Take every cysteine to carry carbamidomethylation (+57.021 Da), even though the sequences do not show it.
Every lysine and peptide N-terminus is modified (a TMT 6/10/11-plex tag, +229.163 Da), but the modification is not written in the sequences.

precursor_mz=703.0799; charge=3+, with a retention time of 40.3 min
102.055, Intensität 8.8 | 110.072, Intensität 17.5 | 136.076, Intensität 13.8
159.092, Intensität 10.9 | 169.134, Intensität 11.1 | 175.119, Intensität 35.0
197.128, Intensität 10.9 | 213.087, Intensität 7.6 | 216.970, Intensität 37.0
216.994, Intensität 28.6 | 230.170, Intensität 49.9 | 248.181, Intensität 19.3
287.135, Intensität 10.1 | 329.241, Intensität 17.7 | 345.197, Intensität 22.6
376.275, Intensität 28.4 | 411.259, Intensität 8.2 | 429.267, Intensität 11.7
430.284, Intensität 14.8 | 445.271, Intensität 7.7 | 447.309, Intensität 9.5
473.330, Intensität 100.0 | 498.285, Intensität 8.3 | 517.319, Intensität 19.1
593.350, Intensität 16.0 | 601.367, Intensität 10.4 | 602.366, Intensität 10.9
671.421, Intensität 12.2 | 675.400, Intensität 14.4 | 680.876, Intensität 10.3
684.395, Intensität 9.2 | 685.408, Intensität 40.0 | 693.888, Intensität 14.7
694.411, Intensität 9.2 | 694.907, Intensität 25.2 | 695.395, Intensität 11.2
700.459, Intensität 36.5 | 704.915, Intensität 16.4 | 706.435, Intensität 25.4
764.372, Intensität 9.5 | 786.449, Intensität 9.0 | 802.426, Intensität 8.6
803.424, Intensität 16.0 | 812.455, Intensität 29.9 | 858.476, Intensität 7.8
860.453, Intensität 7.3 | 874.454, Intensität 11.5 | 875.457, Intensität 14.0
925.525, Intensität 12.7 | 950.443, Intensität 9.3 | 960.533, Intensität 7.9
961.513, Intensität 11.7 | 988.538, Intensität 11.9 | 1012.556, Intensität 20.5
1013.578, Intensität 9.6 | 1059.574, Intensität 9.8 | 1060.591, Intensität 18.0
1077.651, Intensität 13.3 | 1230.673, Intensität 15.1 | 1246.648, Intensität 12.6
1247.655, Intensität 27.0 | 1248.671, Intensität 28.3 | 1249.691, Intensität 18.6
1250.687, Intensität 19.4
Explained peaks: y1 (376.275), y2 (473.330), y4 (685.408), y5 (786.449), b2 (429.267), b5 (684.395), b6 (812.455), b7 (925.525), b8 (1012.556), y8-H2O (1077.651), b2-H2O (411.259), SAQ internal (287.135), cleaved tag (230.170)
Matches:
* AQPSAQISPVLTPDPK, probability 99%
Chemical formula: C89[13C]8H161N21[15N]2O28; Precursor mass error: +4.2 ppm; Explained intensity: 30%; Bonds covered: 9 of 15; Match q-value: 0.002; Taxon: Rattus norvegicus

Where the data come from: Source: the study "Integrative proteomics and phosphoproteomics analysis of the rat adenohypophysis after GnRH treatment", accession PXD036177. Species of origin: Rattus norvegicus. Experimental condition: material: adenohypophysis; multiplexed conditions: negative control and GnRH (gonadorelin) treated. Proteins were cut into peptides with trypsin. Acquisition details: instrument Q Exactive HF, fragmentation HCD.